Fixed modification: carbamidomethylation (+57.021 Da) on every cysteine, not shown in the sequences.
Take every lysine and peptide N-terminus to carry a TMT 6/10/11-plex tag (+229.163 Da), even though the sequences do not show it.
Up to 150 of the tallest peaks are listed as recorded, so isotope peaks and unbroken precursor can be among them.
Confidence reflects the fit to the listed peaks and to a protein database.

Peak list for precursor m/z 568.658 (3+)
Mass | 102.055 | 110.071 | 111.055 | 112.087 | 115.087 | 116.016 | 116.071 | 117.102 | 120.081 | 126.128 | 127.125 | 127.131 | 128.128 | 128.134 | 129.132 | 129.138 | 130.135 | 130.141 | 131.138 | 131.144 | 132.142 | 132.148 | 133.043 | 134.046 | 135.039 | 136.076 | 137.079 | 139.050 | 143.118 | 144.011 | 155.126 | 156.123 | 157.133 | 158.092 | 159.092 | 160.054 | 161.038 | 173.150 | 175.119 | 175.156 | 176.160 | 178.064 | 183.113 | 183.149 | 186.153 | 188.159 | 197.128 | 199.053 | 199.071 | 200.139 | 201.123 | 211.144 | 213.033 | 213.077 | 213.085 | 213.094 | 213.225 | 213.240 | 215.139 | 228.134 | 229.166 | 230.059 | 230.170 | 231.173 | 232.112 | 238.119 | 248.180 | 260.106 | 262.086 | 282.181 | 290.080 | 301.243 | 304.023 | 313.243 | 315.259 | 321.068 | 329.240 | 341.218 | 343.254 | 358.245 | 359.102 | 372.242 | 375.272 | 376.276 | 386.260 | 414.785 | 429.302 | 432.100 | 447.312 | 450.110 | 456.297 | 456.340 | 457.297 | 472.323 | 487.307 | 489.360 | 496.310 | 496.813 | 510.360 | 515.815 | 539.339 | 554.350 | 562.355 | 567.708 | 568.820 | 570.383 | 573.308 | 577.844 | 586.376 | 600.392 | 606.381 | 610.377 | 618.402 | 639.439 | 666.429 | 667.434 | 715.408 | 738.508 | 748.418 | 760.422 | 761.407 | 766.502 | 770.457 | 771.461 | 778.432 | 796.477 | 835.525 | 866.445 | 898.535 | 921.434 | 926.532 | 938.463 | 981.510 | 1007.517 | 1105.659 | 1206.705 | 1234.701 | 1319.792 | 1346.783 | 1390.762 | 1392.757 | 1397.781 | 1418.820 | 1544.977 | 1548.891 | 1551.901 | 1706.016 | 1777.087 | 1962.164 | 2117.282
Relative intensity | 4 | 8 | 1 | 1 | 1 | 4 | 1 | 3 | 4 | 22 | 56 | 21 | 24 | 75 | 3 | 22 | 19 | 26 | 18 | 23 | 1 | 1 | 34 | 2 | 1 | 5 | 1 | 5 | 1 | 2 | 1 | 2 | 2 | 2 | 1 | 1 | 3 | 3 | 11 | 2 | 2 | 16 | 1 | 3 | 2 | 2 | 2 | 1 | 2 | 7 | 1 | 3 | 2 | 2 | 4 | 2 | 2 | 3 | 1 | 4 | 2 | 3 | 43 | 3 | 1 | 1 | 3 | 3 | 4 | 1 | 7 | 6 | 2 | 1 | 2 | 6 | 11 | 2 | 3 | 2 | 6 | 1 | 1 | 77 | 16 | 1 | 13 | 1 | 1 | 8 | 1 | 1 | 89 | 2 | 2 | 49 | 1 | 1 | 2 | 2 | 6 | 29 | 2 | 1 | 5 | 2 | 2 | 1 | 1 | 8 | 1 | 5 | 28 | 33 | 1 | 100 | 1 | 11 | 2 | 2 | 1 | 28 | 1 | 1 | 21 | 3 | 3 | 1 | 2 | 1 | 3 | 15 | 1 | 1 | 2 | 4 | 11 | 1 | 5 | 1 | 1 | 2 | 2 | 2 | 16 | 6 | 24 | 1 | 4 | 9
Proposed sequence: VGAPLVCCEIK - firm
Chemical formula: C69[13C]8H132N16[15N]2O20S2
Matched intensity: 77%
Backbone bonds with an ion: 10 of 10
Source protein: Fatty acid CoA ligase Acsl3 (ACSL3, O95573)
Protein positions: 497-507
Species: Homo sapiens
Neutral mass: 1702.952 Da
Identified fragments: 667.434 b5, 457.297 b3, 376.276 y1, 128.134 reporter, 127.125 reporter, 489.360 y2, 230.170 whole tag, 133.043 immonium C(cam), 639.439 a5, 554.350 b4, 766.502 b6, 618.402 y3, 130.141 reporter, 128.128 reporter, 131.144 reporter, 126.128 reporter, 129.138 reporter, 778.432 y4, 127.131 reporter, 130.135 reporter, 131.138 reporter, 386.260 b2, 938.463 y5, 429.302 a3, 738.508 a6, 329.240 b1, 600.392 y3-H2O, 450.110 internal CCE, 290.080 internal CE, 301.243 a1, 321.068 internal CC, 102.055 immonium E, 262.086 internal CE-CO, 231.173 whole tag 13C, 211.144 internal PL, 260.106 internal VC, 129.132 reporter, 926.532 b7, 183.149 internal PL-CO, 898.535 a7, 134.046 immonium C(cam) 13C, 760.422 y4-H2O, 282.181 internal APL, 761.407 y4-NH3, 232.112 internal VC-CO, 921.434 y5-NH3, 132.142 reporter 13C, 432.100 internal CCE-H2O, 132.148 reporter 13C

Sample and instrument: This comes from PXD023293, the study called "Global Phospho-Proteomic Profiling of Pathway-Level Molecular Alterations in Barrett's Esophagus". The material is from Homo sapiens. Sample details: material: esophageal biopsy; multiplexed: Barrett's esophagus, paired adjacent normal and non-Barrett's control biopsies. Proteins were cut into peptides with trypsin. Mass spectrometer used: Q Exactive HF-X. Processing: isotope clusters collapsed and converted to charge 1; other peaks left as measured.